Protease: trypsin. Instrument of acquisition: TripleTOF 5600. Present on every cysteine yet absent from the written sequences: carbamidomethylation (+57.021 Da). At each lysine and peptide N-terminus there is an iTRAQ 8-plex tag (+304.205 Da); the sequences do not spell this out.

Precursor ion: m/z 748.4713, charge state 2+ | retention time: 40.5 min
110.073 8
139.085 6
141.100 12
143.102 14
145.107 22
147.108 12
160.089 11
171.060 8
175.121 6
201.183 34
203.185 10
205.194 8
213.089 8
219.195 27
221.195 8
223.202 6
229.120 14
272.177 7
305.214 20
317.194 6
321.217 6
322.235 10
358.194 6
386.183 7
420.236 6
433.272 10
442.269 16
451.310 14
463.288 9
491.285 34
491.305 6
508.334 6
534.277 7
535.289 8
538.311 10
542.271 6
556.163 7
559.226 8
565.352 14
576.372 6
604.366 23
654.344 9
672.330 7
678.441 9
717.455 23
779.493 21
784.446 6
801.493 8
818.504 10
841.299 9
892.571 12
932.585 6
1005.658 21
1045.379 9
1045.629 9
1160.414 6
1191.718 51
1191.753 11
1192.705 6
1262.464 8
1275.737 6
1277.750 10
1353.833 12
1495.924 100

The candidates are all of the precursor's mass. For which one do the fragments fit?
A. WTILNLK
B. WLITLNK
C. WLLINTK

Candidate B.

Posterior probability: 0.99
Interpreted peaks: 451.31 is y(1) | 463.29 is a(1) | 491.29 is b(1) | 565.35 is y(2) | 576.37 is a(2) | 604.37 is b(2) | 678.44 is y(3) | 717.46 is b(3) | 779.49 is y(4) | 818.50 is b(4) | 892.57 is y(5) | 1005.66 is y(6) | 1045.63 is b(6)